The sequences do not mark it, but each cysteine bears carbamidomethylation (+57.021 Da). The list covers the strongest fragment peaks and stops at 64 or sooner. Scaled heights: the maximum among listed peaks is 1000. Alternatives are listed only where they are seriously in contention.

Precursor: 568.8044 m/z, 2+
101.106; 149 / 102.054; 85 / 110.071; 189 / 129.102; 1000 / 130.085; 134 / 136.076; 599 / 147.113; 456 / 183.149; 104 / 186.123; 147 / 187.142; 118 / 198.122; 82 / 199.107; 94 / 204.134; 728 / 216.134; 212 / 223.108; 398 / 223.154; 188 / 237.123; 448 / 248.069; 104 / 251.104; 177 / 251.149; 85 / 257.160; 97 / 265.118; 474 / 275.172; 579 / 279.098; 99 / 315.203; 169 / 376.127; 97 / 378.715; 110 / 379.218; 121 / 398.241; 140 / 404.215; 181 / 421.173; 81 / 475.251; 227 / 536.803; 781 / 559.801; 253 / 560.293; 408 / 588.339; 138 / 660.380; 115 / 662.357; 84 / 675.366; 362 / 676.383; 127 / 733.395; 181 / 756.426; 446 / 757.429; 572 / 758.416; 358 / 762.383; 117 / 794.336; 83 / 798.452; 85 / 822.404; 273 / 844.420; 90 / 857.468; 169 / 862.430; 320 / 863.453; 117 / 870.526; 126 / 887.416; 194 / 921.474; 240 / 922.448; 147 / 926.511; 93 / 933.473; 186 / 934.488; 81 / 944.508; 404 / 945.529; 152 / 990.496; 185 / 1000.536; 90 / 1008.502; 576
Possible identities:
  KSVM[Oxidation]SLAEAGK (prob. 0.99)
Molecular formula: C47H85N13O17S; Mass error: +3.1 ppm; Share of listed intensity explained: 60%; Backbone bonds with an ion: 10 of 10; Neutral mass: 1135.594 Da
Assigned peaks: a(1) at 101.106 | imm E at 102.054 | y(1)-H2O at 129.102 | y(1)-NH3 at 130.085 | y(1) at 147.113 | y(2)-H2O at 186.123 | b(2)-H2O at 198.122 | b(2)-NH3 at 199.107 | y(2) at 204.134 | b(2) at 216.134 | y(3)-H2O at 257.160 | y(3) at 275.172 | b(3) at 315.203 | b(4)-CH4SO at 398.241 | y(4) at 404.215 | internal-SVM[Oxidation]S at 421.173 | y(5) at 475.251 | precursor-CH4SO^2 at 536.803 | precursor-H2O^2 at 559.801 | precursor-NH3^2 at 560.293 | y(6) at 588.339 | b(6) at 662.357 | y(7) at 675.366 | b(7) at 733.395 | y(8) at 822.404 | b(8)-H2O at 844.420 | y(9)-CH4SO at 857.468 | b(8) at 862.430 | y(9) at 921.474 | b(9) at 933.473 | y(10)-CH4SO at 944.508 | b(10) at 990.496 | y(10) at 1008.502

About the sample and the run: The specimen is from Homo sapiens. enzyme=trypsin. Peptides were fragmented with HCD.